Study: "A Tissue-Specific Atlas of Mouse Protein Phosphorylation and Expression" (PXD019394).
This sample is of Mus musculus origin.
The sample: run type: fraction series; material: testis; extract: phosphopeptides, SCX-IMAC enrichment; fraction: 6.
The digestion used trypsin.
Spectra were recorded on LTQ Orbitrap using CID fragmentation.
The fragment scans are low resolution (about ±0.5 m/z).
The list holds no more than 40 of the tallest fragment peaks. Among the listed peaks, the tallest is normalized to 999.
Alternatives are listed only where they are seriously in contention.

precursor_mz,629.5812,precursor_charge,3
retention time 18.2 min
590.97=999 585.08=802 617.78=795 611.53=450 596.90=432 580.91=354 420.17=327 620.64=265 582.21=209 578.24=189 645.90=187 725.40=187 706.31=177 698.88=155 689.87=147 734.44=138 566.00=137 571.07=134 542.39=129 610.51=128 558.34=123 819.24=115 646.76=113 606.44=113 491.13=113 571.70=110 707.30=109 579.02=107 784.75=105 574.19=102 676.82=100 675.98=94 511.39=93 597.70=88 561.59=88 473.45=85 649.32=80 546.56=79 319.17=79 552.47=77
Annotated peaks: 319.17 (y3); 420.17 (y4); 491.13 (y5); 578.24 (y6); 649.32 (y7); 706.31 (y8); 590.97 (b10^2+); 698.88 (b13^2+); 784.75 (b15^2+); 546.56 (y12-H3PO4^2+); 542.39 (b10-H3PO4^2+); 606.44 (b12-H3PO4^2+); 689.87 (b13-H2O^2+); 725.40 (b14-H2O^2+); 734.44 (b14^2+ or y14-H2O^2+); 596.90 (precursor-H3PO4^3+)
Plausible peptides:
  SRTGS[+79.9663]ESS[+79.9663]QTGASATSGR (doubtful, 10%)
  S[+79.9663]RTGSESS[+79.9663]QTGASATSGR (doubtful, 10%)
  SRTGS[+79.9663]ES[+79.9663]SQTGASATSGR (doubtful, 10%)
  SRTGSES[+79.9663]S[+79.9663]QTGASATSGR (doubtful, 10%)